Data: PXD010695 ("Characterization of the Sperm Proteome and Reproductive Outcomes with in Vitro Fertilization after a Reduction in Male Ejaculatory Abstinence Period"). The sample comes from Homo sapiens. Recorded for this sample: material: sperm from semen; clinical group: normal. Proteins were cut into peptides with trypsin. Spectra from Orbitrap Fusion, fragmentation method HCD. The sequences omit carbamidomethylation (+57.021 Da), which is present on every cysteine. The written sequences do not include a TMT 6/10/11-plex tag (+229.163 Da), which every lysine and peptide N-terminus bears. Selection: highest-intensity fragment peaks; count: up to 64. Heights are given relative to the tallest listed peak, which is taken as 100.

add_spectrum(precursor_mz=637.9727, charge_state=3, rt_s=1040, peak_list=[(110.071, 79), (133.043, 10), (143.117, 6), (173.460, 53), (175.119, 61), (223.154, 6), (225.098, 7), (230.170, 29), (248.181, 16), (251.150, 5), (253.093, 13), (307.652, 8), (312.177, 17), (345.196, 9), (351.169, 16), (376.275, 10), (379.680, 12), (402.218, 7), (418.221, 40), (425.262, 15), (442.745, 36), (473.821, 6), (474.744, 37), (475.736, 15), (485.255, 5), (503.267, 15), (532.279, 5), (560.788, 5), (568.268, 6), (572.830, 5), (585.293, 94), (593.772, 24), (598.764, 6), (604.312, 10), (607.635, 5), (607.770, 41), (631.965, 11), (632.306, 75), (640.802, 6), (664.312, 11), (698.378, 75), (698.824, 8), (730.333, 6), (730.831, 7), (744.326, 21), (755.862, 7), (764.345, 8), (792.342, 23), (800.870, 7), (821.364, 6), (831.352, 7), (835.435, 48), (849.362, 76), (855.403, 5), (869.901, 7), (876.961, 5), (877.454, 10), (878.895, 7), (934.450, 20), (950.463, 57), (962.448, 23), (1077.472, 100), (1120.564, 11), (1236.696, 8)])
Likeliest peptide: DGTECGIDHICIHR
Reliability: firm
Formula: C75[13C]4H127N24[15N]O26S2
Theoretical neutral mass: 1910.8930 Da
Protein: Disintegrin and metalloproteinase domain-containing protein 29 (ADAM29, Q9UKF5)
Observed mass: 1910.896 Da
Stretches of unproven order: none
Assignments: 110.071 imm H | 133.043 imm C(cam) | 175.119 y1 | 223.154 internal HI-CO | 225.098 internal DH-CO | 230.170 tag ion | 251.150 internal HI | 253.093 internal DH | 312.177 y2 | 345.196 b1 | 402.218 b2 | 418.221 y6²⁺ | 425.262 y3 | 475.736 y7²⁺ | 485.255 b3-H2O | 503.267 b3 | 532.279 y8²⁺ | 560.788 y9²⁺ | 568.268 y4-NH3 | 585.293 y4 | 598.764 b9-H2O²⁺ | 604.312 a4 | 607.770 b9²⁺ | 631.965 p-H2O³⁺ | 632.306 b4 | 640.802 y10²⁺ | 664.312 b10²⁺ | 698.378 y5 | 744.326 b11²⁺ | 764.345 a5 | 792.342 b5 | 800.870 b12²⁺ | 821.364 a6 | 831.352 b6-H2O | 835.435 y6 | 849.362 b6 | 934.450 a7 | 950.463 y7 | 962.448 b7 | 1077.472 b8 | 1120.564 y9